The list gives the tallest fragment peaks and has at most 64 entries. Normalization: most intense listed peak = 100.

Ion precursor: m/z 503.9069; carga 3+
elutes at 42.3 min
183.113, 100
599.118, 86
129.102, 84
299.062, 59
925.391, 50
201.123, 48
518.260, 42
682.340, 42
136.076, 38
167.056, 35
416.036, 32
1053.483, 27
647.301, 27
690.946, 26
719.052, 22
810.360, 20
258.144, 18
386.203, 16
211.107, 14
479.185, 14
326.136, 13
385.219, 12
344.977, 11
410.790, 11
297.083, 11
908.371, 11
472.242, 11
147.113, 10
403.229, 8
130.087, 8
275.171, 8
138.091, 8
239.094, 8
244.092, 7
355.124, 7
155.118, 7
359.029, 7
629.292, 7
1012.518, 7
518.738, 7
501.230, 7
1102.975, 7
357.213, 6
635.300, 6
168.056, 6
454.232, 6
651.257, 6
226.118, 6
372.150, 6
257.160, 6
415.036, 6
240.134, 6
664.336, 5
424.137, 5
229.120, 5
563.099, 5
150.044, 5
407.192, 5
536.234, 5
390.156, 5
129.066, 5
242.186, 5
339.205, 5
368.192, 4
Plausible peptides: {"EVDLKDYEDQQK": "99%"}
Modified residues: none
Chemical formula: C64H100N16O26
Theoretical neutral mass: 1508.6995 Da
Precursor error: -0.4 ppm
Intensity explained: 51%
Protein's organism: Homo sapiens
Precursor neutral mass: 1508.699 Da
Residues the ladder does not order: E1-V2, D3-L4
Fragment ions:
  129.102 y(1)-H2O
  130.087 y(1)-NH3
  136.076 immonium Y
  138.091 y(2)^2+
  147.113 y(1)
  201.123 a(2)
  211.107 b(2)-H2O
  229.120 b(2)
  257.160 y(2)-H2O
  258.144 y(2)-NH3
  275.171 y(2)
  326.136 b(3)-H2O
  357.213 internal DLK
  372.150 internal DQQ
  385.219 y(3)-H2O
  386.203 y(3)-NH3
  403.229 y(3)
  407.192 internal KDY
  472.242 internal DLKD
  501.230 y(4)-NH3
  518.260 y(4)
  518.738 y(8)-NH3^2+
  536.234 internal KDYE
  629.292 y(5)-H2O
  647.301 y(5)
  682.340 b(6)-H2O
  810.360 y(6)
  908.371 y(7)-NH3
  925.391 y(7)
  1053.483 y(8)

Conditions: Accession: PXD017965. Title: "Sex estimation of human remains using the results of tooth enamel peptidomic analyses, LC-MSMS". Derived from Homo sapiens. Sample conditions: material: tooth enamel (archaeological remains). No protease was used to prepare these peptides. Tandem mass spectra were obtained on Q Exactive.